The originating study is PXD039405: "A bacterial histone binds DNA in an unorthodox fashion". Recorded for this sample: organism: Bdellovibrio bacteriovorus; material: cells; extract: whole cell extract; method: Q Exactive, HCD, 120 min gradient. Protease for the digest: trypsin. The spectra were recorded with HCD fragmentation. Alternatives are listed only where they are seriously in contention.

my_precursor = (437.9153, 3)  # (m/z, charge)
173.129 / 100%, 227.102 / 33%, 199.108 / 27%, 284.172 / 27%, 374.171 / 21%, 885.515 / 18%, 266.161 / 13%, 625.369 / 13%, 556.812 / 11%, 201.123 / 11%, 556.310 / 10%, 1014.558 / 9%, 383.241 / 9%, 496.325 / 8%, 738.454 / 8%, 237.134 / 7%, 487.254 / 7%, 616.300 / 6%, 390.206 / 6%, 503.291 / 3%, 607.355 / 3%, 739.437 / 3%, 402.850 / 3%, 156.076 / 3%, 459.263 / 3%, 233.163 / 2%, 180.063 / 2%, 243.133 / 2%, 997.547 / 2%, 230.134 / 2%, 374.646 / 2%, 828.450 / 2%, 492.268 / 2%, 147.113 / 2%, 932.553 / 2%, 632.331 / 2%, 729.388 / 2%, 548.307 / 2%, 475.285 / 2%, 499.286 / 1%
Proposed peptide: SLPEFIELVHK (99%)
Modified residues: none | Observed mass: 1310.724 Da | Residues the ladder does not order: S1-L2
Fragment matches:
173.129 / 100% = a2, 227.102 / 33% = int PE, 199.108 / 27% = int PE-CO, 284.172 / 27% = y2, 374.171 / 21% = int PEF, 885.515 / 18% = y7, 266.161 / 13% = y2-H2O, 625.369 / 13% = y5, 556.812 / 11% = y9^2+ 13C, 201.123 / 11% = b2, 556.310 / 10% = y9^2+, 1014.558 / 9% = y8, 383.241 / 9% = y3, 496.325 / 8% = y4, 738.454 / 8% = y6, 237.134 / 7% = int VH, 487.254 / 7% = int LPEF, 616.300 / 6% = int PEFIE, 390.206 / 6% = ?, 503.291 / 3% = ?, 607.355 / 3% = y5-H2O, 739.437 / 3% = ?, 402.850 / 3% = ?, 156.076 / 3% = ?, 459.263 / 3% = ?, 233.163 / 2% = ?, 180.063 / 2% = ?, 243.133 / 2% = int IE, 997.547 / 2% = y8-NH3, 230.134 / 2% = ?, 374.646 / 2% = ?, 828.450 / 2% = ?, 492.268 / 2% = ?, 147.113 / 2% = y1, 932.553 / 2% = ?, 632.331 / 2% = ?, 729.388 / 2% = ?, 548.307 / 2% = ?, 475.285 / 2% = ?, 499.286 / 1% = ?